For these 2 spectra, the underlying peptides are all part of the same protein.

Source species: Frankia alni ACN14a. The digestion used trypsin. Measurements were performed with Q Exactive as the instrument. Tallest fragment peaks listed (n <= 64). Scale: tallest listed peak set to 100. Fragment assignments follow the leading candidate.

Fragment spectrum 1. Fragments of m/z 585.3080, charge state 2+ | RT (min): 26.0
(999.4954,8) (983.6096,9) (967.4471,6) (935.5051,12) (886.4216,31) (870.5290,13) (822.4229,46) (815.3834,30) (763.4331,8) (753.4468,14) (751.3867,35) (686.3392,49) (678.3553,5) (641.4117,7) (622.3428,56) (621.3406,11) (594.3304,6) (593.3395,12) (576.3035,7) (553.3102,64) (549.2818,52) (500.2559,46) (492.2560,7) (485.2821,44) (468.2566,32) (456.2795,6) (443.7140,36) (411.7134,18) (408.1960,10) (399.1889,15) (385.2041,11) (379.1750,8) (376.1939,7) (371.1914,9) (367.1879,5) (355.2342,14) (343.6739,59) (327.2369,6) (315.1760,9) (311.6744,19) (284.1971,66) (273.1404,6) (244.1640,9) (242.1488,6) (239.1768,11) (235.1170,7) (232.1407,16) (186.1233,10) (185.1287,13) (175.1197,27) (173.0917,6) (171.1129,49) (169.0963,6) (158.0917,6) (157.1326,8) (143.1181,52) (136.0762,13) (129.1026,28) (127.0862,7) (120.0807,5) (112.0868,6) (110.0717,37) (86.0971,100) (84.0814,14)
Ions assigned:
ion	m/z
y_1	175.12
y_2	232.14
y_3	379.18
y_4	492.26
y_5	549.28
y_6	686.34
y_6++	343.67
y_7	815.38
y_7++	408.20
y_8	886.42
y_8++	443.71
y_9	999.50
y_9++	500.26
b_2	171.11
b_3	284.20
b_4	355.23
b_6	621.34
b_7	678.36
y_1-NH3	158.09
y_3-CH4SO	315.18
y_5-CH4SO	485.28
y_6-CH4SO	622.34
y_6-CH4SO++	311.67
y_7-CH4SO	751.39
y_7-CH4SO++	376.19
y_7-H2O++	399.19
y_8-CH4SO	822.42
y_8-CH4SO++	411.71
y_9-CH4SO	935.51
y_9-CH4SO++	468.26
a_2	143.12
a_4	327.24
a_6	593.34
precursor-CH4SO++	553.31
precursor-H2O++	576.30
int. LA-CO	157.13
int. LA	185.13
imm. L/I	86.10
imm. H	110.07
imm. R-NH3	112.09
Peptide call: GLLAEHGIM(ox)GR
Conf.: 99%

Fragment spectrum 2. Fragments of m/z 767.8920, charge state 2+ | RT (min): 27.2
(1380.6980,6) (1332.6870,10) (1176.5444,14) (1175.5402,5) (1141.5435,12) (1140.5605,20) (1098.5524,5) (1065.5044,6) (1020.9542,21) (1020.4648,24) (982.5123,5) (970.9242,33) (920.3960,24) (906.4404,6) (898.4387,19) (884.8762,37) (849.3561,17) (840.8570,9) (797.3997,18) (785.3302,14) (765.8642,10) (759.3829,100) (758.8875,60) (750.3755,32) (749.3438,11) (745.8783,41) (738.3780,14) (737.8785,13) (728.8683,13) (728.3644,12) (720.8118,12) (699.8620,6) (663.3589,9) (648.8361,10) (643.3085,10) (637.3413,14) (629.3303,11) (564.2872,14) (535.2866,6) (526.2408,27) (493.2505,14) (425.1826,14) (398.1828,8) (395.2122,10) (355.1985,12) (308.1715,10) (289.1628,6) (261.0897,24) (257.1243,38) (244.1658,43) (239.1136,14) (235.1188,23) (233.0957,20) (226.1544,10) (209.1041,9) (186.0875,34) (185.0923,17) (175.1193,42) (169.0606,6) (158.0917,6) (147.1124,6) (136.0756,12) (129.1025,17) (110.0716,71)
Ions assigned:
ion	m/z
y_1	175.12
y_7	797.40
y_8	898.44
y_10	1140.56
y_11++	648.84
b_2	239.11
b_3	395.21
b_5	637.34
b_6	738.38
b_8	982.51
y_1-NH3	158.09
y_12-NH3	1380.70
b_9-H2O++	564.29
precursor-H2O++	758.89
precursor-NH3++	759.38
imm. H	110.07
imm. Y	136.08
Peptide call: HTRLETPFYSGAR
Conf.: 99%
Looks chimeric with: GQAVHAVQDASHTLDPHYQPK, charge 3, m/z 767.05; its peaks: y_1 147.11, b_2 186.09, y_2 244.17, b_3 257.12, b_5 493.25, y_4 535.29, b_7 663.36, b_9 906.44, y_9 1098.55

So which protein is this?
Coproheme decarboxylase (chdC, Q0RNY3).

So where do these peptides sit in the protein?
GLLAEHGIMGR (157-167), HTRLETPFYSGAR (214-226).

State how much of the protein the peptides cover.
The peptides cover 24 of the 237 residues, i.e. 10%.